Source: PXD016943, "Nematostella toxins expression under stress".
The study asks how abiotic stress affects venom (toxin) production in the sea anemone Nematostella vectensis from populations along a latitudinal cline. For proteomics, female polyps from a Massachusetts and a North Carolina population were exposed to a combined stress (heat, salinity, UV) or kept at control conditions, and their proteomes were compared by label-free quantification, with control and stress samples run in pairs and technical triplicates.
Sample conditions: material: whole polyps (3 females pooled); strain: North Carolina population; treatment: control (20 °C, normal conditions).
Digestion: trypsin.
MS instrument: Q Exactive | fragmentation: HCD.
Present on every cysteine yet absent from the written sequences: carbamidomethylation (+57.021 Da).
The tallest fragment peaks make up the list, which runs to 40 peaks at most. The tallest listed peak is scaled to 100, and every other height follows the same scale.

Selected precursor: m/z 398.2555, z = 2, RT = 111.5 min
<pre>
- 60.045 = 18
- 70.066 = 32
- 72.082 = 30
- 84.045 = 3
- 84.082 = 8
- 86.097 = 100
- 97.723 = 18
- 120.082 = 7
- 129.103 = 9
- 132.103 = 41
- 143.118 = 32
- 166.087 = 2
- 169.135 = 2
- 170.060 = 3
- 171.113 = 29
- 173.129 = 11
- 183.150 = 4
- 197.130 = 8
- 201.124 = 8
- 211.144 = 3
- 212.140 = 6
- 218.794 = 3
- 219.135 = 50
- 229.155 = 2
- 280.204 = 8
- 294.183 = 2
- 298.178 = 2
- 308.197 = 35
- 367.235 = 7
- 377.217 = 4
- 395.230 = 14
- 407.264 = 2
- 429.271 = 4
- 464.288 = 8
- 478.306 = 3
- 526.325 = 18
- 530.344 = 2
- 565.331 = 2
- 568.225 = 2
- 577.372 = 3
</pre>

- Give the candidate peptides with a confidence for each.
  AVVPPISL
Assignment confidence: very strong

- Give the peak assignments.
  60.045,imm S
70.066,imm P
72.082,imm V
86.097,imm L/I
132.103,y1+
143.118,a2+
169.135,internal VP-CO
171.113,b2+
183.150,internal PI-CO
197.130,internal VP
201.124,y2-H2O+
211.144,internal PI
219.135,y2+
294.183,internal VPP
298.178,internal PIS
308.197,internal PPI
367.235,b4+
395.230,internal PPIS
407.264,internal VPPI
429.271,y4+
464.288,b5+
526.325,y5+
577.372,b6+

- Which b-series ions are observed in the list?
  b2, b4, b5 and b6.

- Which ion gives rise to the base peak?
  m/z: 86.097 | Ion: imm L/I | Description: the immonium ion of leucine or isoleucine